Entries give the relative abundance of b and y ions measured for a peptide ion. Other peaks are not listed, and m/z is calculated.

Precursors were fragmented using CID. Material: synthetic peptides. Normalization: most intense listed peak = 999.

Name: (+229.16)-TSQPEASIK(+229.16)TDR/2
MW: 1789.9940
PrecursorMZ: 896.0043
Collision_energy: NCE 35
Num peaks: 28
331.218 70 b(1)
391.194 20 y(3)
418.250 100 b(2)
510.306 30 y(7)²⁺
546.308 310 b(3)
574.827 30 y(8)²⁺
623.354 40 y(9)²⁺
643.361 20 b(4)
687.383 50 y(10)²⁺
700.911 50 b(9)²⁺
730.899 80 y(11)²⁺
748.451 80 y(4)
751.435 30 b(10)²⁺
772.404 250 b(5)
808.948 999 b(11)²⁺
843.441 130 b(6)
861.536 90 y(5)
930.473 130 b(7)
948.568 90 y(6)
1019.605 220 y(7)
1043.557 30 b(8)
1148.647 20 y(8)
1245.700 669 y(9)
1373.759 40 y(10)
1400.815 40 b(9)
1460.791 140 y(11)
1501.863 20 b(10)
1616.890 380 b(11)

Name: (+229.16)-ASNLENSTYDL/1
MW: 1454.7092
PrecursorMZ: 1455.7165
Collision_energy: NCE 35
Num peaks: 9
502.282 60 b(3)
615.366 80 b(4)
744.409 220 b(5)
841.357 20 y(7)
858.452 160 b(6)
945.484 150 b(7)
1046.532 180 b(8)
1209.595 210 b(9)
1324.622 999 b(10)

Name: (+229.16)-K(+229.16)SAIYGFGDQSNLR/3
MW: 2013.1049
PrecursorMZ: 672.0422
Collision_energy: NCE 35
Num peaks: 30
294.218 31 b(1)²⁺
337.734 62 b(2)²⁺
373.252 328 b(3)²⁺
402.246 16 y(3)
429.794 297 b(4)²⁺
489.278 62 y(4)
497.241 109 y(9)²⁺
511.326 297 b(5)²⁺
539.837 375 b(6)²⁺
578.773 16 y(10)²⁺
587.428 47 b(1)
613.371 187 b(7)²⁺
617.337 515 y(5)
641.882 140 b(8)²⁺
699.395 999 b(9)²⁺
732.363 47 y(6)
745.497 47 b(3)
763.424 109 b(10)²⁺
789.385 172 y(7)
806.940 62 b(11)²⁺
858.581 94 b(4)
863.962 187 b(12)²⁺
920.504 156 b(13)²⁺
936.453 94 y(8)
993.475 234 y(9)
1021.645 16 b(5)
1078.666 31 b(6)
1156.538 156 y(10)
1269.622 47 y(11)
1427.691 16 y(13)

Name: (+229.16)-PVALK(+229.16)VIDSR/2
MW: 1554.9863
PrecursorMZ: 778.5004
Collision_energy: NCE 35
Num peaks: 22
262.151 370 y(2)
377.178 20 y(3)
426.291 50 b(2)
484.339 30 b(5)²⁺
490.262 20 y(4)
497.328 50 b(3)
533.873 40 b(6)²⁺
565.858 10 y(8)²⁺
589.330 40 y(5)
590.415 50 b(7)²⁺
610.413 40 b(4)
647.929 210 b(8)²⁺
691.445 60 b(9)²⁺
946.588 50 y(6)
967.670 70 b(5)
1059.672 50 y(7)
1066.739 70 b(6)
1130.709 80 y(8)
1179.823 50 b(7)
1229.778 20 y(9)
1294.850 999 b(8)
1381.882 30 b(9)

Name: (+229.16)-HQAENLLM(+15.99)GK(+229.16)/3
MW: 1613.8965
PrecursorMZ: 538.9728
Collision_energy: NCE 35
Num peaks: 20
290.670 90 y(3)²⁺
347.212 160 y(4)²⁺
348.187 20 b(4)²⁺
367.229 10 b(1)
376.276 50 y(1)
403.754 40 y(5)²⁺
405.209 150 b(5)²⁺
433.297 420 y(2)
461.751 999 b(6)²⁺
495.288 40 b(2)
518.293 709 b(7)²⁺
566.325 10 b(3)
580.333 559 y(3)
591.811 599 b(8)²⁺
620.321 50 b(9)²⁺
693.417 140 y(4)
695.367 30 b(4)
809.410 30 b(5)
922.494 70 b(6)
1035.578 40 b(7)

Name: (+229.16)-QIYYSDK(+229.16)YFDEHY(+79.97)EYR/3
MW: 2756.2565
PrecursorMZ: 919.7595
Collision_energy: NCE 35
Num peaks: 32
338.182 90 y(2)
358.229 80 b(1)
467.225 20 y(3)
471.313 70 b(2)
619.729 10 y(8)²⁺
634.376 60 b(3)
678.882 50 b(7)²⁺
701.261 50 y(9)²⁺
710.255 40 y(4)
760.414 80 b(8)²⁺
797.440 50 b(4)
833.948 80 b(9)²⁺
847.313 160 y(5)
879.890 659 y(10)²⁺
884.472 100 b(5)
891.461 999 b(10)²⁺
937.403 20 y(11)²⁺
955.982 150 b(11)²⁺
976.356 50 y(6)
980.919 30 y(12)²⁺
999.498 330 b(6)
1024.512 70 b(12)²⁺
1062.451 40 y(13)²⁺
1091.383 50 y(7)
1143.983 50 y(14)²⁺
1146.027 30 b(13)²⁺
1200.525 80 y(15)²⁺
1210.548 220 b(14)²⁺
1238.451 60 y(8)
1292.080 70 b(15)²⁺
1401.515 30 y(9)
1781.915 10 b(10)

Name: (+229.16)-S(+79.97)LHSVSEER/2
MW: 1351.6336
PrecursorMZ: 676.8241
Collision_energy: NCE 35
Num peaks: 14
304.162 360 y(2)
397.169 80 b(1)
433.204 20 y(3)
510.253 10 b(2)
520.236 130 y(4)
589.768 30 b(8)²⁺
619.305 999 y(5)
647.312 130 b(3)
706.337 160 y(6)
833.412 20 b(5)
843.396 110 y(7)
956.480 160 y(8)
1049.487 140 b(7)
1178.529 70 b(8)

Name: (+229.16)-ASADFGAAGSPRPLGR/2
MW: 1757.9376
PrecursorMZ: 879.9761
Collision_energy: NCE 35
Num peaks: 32
301.207 50 b(1)
345.224 20 y(3)
388.239 40 b(2)
442.277 120 y(4)
459.276 60 b(3)
491.283 10 y(10)²⁺
574.303 999 b(4)
593.328 430 y(12)²⁺
650.841 30 y(13)²⁺
659.341 60 b(12)²⁺
686.360 40 y(14)²⁺
695.431 50 y(6)
707.867 10 b(13)²⁺
721.372 70 b(5)
729.876 40 y(15)²⁺
764.409 70 b(14)²⁺
778.393 40 b(6)
782.463 30 y(7)
792.920 170 b(15)²⁺
839.485 60 y(8)
910.522 30 y(9)
920.468 70 b(8)
977.489 40 b(9)
981.559 20 y(10)
1038.580 40 y(11)
1064.521 70 b(10)
1185.649 729 y(12)
1300.676 40 y(13)
1317.675 110 b(12)
1458.745 20 y(15)
1527.812 10 b(14)
1584.833 60 b(15)

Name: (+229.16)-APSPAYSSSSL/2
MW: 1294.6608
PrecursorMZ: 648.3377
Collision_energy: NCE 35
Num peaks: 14
219.134 38 y(2)
301.207 58 b(1)
306.166 38 y(3)
393.198 58 y(4)
480.230 192 y(5)
485.292 173 b(3)
582.345 999 b(4)
653.382 77 b(5)
811.383 115 y(8)
816.445 288 b(6)
903.477 135 b(7)
990.509 115 b(8)
995.468 58 y(10)
1077.541 96 b(9)